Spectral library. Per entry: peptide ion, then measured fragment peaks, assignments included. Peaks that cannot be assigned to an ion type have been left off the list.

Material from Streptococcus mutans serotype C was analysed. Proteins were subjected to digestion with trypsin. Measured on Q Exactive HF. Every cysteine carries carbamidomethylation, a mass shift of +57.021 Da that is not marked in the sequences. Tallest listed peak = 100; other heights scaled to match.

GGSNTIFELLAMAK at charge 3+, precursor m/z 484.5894
120.081 <100%> = immonium F
129.102 <15%> = y1-H2O+
130.086 <8%> = y1-NH3+
147.113 <16%> = y1+
218.150 <27%> = y2+
249.123 <11%> = int. FE-CO
277.118 <13%> = int. FE
349.193 <16%> = y3+
399.159 <13%> = b5-H2O+
420.227 <33%> = y4+
533.311 <40%> = y5+
646.393 <28%> = y6+
775.435 <15%> = y7+
922.502 <25%> = y8+
Chance of being right: 99%

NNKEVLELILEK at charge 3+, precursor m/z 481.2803
102.055 <40%> = immonium E
129.102 <74%> = y1-H2O+
130.086 <38%> = y1-NH3+
147.112 <71%> = y1+
199.180 <38%> = int. LI-CO
215.139 <31%> = int. LE-CO
227.175 <39%> = int. LI
229.093 <18%> = b2+
243.133 <54%> = int. LE
258.144 <81%> = y2-H2O+
276.154 <60%> = y2+
356.218 <28%> = int. LEL
389.239 <100%> = y3+
468.219 <25%> = b4-H2O+
469.207 <27%> = b4-NH3+
486.232 <37%> = b4+
502.319 <65%> = y4+
568.272 <11%> = b5-NH3+
585.298 <85%> = b5+
615.406 <65%> = y5+
726.441 <28%> = y6-H2O+
744.444 <53%> = y6+
857.525 <11%> = y7+
Chance of being right: 99%

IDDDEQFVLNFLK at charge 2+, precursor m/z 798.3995
120.081 <49%> = immonium F
129.102 <40%> = y1-H2O+
130.086 <23%> = y1-NH3+
147.113 <39%> = y1+
201.123 <59%> = a2+
228.134 <28%> = int. LN
229.118 <57%> = b2+
231.060 <27%> = int. DD
245.077 <20%> = int. DE
260.198 <32%> = y2+
262.119 <17%> = int. NF
344.145 <21%> = b3+
346.086 <33%> = int. DDD
375.200 <41%> = int. QFV
407.262 <37%> = y3+
459.171 <26%> = b4+
474.269 <17%> = int. FVLN
475.128 <32%> = int. DDDE
504.283 <17%> = y4-NH3+
521.307 <63%> = y4+
634.392 <100%> = y5+
716.285 <15%> = b6+
733.464 <60%> = y6+
880.533 <94%> = y7+
991.550 <28%> = y8-NH3+
1008.590 <34%> = y8+
1137.631 <31%> = y9+
1252.646 <18%> = y10+
1367.686 <35%> = y11+
1482.701 <42%> = y12+
Chance of being right: 99%